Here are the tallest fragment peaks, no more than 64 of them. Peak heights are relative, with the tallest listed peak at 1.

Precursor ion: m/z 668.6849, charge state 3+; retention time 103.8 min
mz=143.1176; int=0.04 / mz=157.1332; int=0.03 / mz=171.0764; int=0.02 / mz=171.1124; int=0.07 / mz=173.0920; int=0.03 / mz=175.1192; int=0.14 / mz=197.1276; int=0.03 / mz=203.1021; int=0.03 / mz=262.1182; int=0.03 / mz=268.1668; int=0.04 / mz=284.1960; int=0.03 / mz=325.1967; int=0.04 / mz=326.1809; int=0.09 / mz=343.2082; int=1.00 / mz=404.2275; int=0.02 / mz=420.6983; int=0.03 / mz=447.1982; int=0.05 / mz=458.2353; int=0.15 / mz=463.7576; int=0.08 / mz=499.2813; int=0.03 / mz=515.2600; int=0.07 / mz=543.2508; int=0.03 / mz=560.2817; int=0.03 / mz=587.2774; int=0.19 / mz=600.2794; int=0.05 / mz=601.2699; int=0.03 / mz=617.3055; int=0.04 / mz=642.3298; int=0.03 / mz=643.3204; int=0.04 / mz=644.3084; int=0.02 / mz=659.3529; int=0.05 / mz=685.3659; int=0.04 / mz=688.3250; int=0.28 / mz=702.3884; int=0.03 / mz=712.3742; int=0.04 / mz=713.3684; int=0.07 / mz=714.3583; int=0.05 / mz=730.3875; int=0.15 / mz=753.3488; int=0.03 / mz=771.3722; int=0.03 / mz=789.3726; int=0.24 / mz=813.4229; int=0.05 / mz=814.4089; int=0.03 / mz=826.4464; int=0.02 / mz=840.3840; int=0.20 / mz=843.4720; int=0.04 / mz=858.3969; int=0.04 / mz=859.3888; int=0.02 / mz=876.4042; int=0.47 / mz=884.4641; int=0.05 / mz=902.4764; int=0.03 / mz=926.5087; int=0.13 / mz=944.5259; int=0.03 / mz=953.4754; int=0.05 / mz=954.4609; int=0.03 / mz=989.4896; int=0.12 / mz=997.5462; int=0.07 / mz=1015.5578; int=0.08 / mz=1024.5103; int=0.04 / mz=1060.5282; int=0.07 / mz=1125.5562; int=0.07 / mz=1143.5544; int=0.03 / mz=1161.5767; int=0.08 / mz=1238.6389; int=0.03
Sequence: IGIGGFNALTALSTTEDPAR (confidence 0.99)
Chemical formula: C87H142N24O30 | Precursor mass error: +0.2 ppm | Matched intensity: 73% | Bond coverage: 14 of 19 | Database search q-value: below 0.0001 | From protein: 3-oxoacyl-[acyl-carrier-protein] synthase 2 (fabF, A0AAX1K2D4) | Observed mass: 2003.033 Da | Residues whose order the peaks leave open: I1-G2, G4-N7, P18-A19
Matched peaks:
143.1176 a2
171.1124 b2
173.0920 internal-TA
175.1192 y1
203.1021 internal-TT
262.1182 internal-FN
284.1960 b3
325.1967 y3-H2O
326.1809 y3-NH3
343.2082 y3
458.2353 y4
587.2774 y5
642.3298 b7-NH3
659.3529 b7
688.3250 y6
702.3884 a8
712.3742 b8-H2O
730.3875 b8
789.3726 y7
826.4464 b9-NH3
843.4720 b9
858.3969 y8-H2O
876.4042 y8
926.5087 b10-H2O
944.5259 b10
989.4896 y9
997.5462 b11-H2O
1015.5578 b11
1060.5282 y10
1143.5544 y11-H2O
1161.5767 y11

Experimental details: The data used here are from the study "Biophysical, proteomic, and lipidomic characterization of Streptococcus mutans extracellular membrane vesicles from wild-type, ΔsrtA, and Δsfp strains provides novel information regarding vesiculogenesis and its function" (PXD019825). Origin (species): Streptococcus mutans serotype C. Recorded for this sample: material: cytoplasmic membrane; medium: Terleckyj defined medium; genotype: srtA deletion. Proteins were cut into peptides with trypsin. MS/MS acquired on Q Exactive HF.